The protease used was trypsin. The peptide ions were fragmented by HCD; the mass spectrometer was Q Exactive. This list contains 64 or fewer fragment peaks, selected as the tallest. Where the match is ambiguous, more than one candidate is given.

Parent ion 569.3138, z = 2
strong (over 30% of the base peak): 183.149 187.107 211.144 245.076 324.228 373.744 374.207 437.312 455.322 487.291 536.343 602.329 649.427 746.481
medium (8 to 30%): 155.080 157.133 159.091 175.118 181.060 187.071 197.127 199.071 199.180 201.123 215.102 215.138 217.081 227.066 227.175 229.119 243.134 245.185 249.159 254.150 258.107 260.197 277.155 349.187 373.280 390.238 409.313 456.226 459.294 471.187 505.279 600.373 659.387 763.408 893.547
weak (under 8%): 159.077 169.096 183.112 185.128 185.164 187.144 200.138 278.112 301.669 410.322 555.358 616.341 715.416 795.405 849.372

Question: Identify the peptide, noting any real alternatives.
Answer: EDFPLYLLK
ID confidence: confident, 99%

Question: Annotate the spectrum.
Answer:
217.081  a2
227.066  b2-18
245.076  b2
260.197  y2
373.280  y3
373.744  y6^2
374.207  internal PLY
390.238  internal LYL
471.187  b4-18
487.291  internal PLYL
536.343  y4
600.373  internal PLYLL
649.427  y5
746.481  y6
893.547  y7

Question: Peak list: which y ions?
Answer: y2, y3, y4, y5, y6 and y7.

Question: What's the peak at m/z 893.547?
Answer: m/z 893.547 is labelled y7, which refers to the last 7 residues (FPLYLLK), charge 1+.

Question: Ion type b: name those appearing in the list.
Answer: b2.